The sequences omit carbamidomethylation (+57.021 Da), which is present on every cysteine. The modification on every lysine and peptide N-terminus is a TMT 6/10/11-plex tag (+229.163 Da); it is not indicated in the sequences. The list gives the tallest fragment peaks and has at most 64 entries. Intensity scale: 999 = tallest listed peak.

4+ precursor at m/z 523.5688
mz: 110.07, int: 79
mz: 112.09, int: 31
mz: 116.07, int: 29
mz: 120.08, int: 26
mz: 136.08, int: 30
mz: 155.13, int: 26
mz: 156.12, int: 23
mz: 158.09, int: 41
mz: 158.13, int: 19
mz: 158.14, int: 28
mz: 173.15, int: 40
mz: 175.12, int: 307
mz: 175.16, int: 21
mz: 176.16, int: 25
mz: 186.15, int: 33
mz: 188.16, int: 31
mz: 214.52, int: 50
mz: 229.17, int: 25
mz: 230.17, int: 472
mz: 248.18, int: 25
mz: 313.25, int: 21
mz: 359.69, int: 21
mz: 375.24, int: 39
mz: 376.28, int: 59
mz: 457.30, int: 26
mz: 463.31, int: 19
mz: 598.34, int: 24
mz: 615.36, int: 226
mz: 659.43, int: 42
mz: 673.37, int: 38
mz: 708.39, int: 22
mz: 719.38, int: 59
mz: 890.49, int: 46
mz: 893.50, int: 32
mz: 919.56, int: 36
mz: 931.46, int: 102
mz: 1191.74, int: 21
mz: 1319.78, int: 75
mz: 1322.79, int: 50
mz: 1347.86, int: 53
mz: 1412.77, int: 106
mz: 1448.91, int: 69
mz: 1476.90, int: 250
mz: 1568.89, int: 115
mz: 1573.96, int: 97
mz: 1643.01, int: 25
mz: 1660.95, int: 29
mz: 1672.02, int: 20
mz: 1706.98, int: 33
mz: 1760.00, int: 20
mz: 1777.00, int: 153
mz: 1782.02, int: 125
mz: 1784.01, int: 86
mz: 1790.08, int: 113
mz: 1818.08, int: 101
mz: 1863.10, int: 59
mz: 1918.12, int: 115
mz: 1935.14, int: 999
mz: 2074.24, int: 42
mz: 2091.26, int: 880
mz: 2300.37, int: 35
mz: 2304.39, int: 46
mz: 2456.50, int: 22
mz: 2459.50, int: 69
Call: SSASKAKEPPFVR [very strong, 99%]
Modifications: only the fixed ones
Elemental formula: C86[13C]12H162N21[15N]3O25
Intensity explained: 46%
Cleavages seen: 6 of 12
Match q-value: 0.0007
Protein's organism: Homo sapiens
Neutral mass: 2090.246 Da
Ion assignments:
ion	m/z
y1	175.12
y5	615.36
b5	919.56
b7	1347.86
b8	1476.90
b9	1573.96
b11	1818.08
y1-NH3	158.09
y5-NH3	598.34
a8	1448.91
a11	1790.08
parent	2091.26
R-NH3 immonium	112.09
F immonium	120.08
whole tag	230.17

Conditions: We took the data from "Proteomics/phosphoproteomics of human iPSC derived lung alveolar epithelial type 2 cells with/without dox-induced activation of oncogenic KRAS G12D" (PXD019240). Taxon: Homo sapiens. The protease used was trypsin. Data were collected on Q Exactive HF-X. Where isotope peaks gave a fragment's charge, it was converted to its singly charged m/z.